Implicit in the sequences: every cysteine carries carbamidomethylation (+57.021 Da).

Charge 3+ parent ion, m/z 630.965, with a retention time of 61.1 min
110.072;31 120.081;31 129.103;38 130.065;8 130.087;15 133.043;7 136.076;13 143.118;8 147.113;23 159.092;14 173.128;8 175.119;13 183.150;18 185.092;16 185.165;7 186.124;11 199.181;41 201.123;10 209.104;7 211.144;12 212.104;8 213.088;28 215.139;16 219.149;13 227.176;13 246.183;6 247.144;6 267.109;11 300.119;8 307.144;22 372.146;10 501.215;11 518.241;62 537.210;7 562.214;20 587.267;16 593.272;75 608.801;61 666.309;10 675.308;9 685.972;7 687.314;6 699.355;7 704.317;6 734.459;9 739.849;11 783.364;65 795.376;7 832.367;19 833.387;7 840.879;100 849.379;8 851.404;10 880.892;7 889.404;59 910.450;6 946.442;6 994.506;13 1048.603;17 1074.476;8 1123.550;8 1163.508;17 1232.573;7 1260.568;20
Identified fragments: 840.88 y13^2; 593.27 y14^3; 783.36 y12^2; 518.24 y4; 608.80 y9^2; 889.40 y14^2; 129.10 y1-18; 120.08 Imm-F; 213.09 internal-PD; 147.11 y1; 307.14 y2; 562.21 internal-PDSFD; 183.15 a2; 185.09 internal-PD-28; 130.09 y1-17; 159.09 Imm-W; 211.14 b2; 501.22 y4-17; 739.85 y11^2; 666.31 y10^2; 212.10 internal-PN; 300.12 internal-PDS; 880.89 y14-17^2; 133.04 Imm-C(cam); 704.32 y5
Best candidate: LPDSFDLRDQWPNCK (secure, 99%)
Chemical formula: C83H123N23O26S | Matched intensity: 62% | Bond coverage: 10 of 14 | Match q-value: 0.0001 | Neutral mass: 1889.873 Da | Order taken from the database: L7-Q10, P12-N13

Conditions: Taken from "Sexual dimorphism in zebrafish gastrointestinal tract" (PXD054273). The sample was sourced from Danio rerio. Sample conditions: material: gastrointestinal tract. The enzyme used for digestion was trypsin. MS/MS on Q Exactive HF, fragmentation by HCD.